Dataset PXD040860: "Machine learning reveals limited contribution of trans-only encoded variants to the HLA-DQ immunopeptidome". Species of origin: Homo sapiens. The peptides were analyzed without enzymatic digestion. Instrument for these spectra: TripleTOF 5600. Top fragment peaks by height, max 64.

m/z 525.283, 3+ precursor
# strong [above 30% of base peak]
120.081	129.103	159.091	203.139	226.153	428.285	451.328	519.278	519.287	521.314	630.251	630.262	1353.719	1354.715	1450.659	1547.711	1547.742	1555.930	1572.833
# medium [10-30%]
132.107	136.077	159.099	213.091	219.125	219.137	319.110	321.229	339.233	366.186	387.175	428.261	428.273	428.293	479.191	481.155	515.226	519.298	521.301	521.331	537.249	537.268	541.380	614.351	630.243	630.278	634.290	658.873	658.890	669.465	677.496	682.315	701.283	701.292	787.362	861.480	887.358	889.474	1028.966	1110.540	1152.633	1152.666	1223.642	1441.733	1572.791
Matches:
#1 QEFQDAWKLPKIA (confident)
Modified residues: none | Molecular formula: C74H112N18O20 | Matched intensity: 37% | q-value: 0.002 | Protein's organism: Homo sapiens | Precursor neutral mass: 1572.827 Da
Annotation: 203.139 is y(2); 428.285 is y(4); 541.380 is y(5); 669.465 is y(6); 428.273 is y(7)++; 521.314 is y(9)++; 658.873 is y(11)++; 1152.633 is y(10)-NH3; 387.175 is b(3)-H2O; 515.226 is b(4)-H2O; 630.251 is b(5)-H2O; 701.292 is b(6)-H2O; 887.358 is b(7)-H2O; 1353.719 is b(11)-H2O; 519.278 is parent-H2O+++; 339.233 is int KLP; 428.261 is int WKL; 120.081 is imm. F; 159.091 is imm. W; 1354.715 is b(11)-H2O iso1